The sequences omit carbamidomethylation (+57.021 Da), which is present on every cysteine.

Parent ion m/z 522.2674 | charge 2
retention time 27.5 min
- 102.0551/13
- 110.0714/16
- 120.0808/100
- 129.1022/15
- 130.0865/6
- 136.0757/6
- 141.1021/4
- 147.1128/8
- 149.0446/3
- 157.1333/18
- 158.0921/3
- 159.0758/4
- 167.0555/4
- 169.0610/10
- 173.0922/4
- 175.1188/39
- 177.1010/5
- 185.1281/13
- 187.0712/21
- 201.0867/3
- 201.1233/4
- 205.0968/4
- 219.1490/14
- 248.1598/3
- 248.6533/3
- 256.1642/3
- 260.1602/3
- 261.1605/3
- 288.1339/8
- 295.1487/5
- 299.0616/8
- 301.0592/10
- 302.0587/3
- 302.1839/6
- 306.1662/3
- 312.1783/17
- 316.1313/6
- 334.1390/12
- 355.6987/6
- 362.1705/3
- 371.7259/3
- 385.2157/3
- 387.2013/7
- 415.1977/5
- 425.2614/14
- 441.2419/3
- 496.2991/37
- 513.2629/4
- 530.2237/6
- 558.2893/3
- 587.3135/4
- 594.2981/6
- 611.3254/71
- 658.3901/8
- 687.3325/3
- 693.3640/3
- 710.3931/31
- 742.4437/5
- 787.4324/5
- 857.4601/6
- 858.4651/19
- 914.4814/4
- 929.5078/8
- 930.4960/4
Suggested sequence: EGFVDALHR (confidence 0.99)
Chemical formula: C46H70N14O14 | Calculated monoisotopic mass: 1042.5196 Da | Precursor mass error: +0.6 ppm | Share of listed intensity explained: 72% | Protein: Far upstream element-binding protein 3 (FUBP3, Q96I24) | Position in protein: 17-25 | Species: Homo sapiens | Measured neutral mass: 1042.520 Da | Order taken from the database: none
Fragment assignments: 175.1188 (y1); 312.1783 (y2); 425.2614 (y3); 496.2991 (y4); 248.6533 (y4(2+)); 611.3254 (y5); 306.1662 (y5(2+)); 710.3931 (y6); 355.6987 (y6(2+)); 857.4601 (y7); 914.4814 (y8); 187.0712 (b2); 334.1390 (b3); 158.0921 (y1-17); 295.1487 (y2-17); 594.2981 (y5-17); 693.3640 (y6-17); 169.0610 (b2-18); 316.1313 (b3-18); 415.1977 (b4-18); 530.2237 (b5-18); 102.0551 (a1); 159.0758 (a2); 513.2629 (precursor-18(2+)); 157.1333 (int. AL-28); 177.1010 (int. GF-28); 185.1281 (int. AL); 205.0968 (int. GF); 362.1705 (int. FVD); 110.0714 (imm. H); 120.0808 (imm. F)

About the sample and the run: The sample material stems from Homo sapiens. Sample details: run type: fraction series; strain: MHCC97H; material: cells; health: hepatocellular carcinoma; method: Q Exactive, data-dependent LC-MS/MS. Precursors were fragmented using HCD.